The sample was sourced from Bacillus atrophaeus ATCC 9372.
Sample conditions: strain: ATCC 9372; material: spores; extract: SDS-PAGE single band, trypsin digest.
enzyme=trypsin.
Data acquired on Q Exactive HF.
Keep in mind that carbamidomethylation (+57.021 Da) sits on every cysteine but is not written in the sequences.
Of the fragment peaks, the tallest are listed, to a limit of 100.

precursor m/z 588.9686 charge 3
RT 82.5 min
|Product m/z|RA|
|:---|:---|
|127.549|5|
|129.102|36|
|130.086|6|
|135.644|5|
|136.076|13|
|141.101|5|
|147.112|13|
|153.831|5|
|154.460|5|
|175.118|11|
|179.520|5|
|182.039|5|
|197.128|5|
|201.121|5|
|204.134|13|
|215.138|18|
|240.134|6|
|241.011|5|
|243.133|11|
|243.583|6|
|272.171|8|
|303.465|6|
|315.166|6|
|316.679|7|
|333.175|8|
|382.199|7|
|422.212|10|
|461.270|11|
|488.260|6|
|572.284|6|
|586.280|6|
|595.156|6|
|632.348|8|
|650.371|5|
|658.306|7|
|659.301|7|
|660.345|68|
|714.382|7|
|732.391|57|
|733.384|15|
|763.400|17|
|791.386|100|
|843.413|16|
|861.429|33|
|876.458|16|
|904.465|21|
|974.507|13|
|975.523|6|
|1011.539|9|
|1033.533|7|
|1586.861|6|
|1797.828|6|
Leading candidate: DRIGFAMIEAAEKEGK [0.99]
Precursor mass error: -2.1 ppm
Cleavages seen: 8 of 15
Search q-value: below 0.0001
Protein: Cysteine synthase (BATR1942_18975, A0ABN3ZKM5)
Location: 46-61
Observed mass: 1763.884 Da
Residues whose order the peaks leave open: D1-A6, A10-E12
Fragment annotation:
147.112 y(1)
204.134 y(2)
333.175 y(3)
461.270 y(4)
732.391 y(7)
861.429 y(8)
974.507 y(9)
660.345 b(6)
791.386 b(7)
904.465 b(8)
129.102 y(1)-H2O
130.086 y(1)-NH3
315.166 y(3)-H2O
714.382 y(7)-H2O
843.413 y(8)-H2O
422.212 y(8)-H2O^2
572.284 b(5)-NH3
632.348 a(6)
215.138 internal-IE-CO
243.133 internal-IE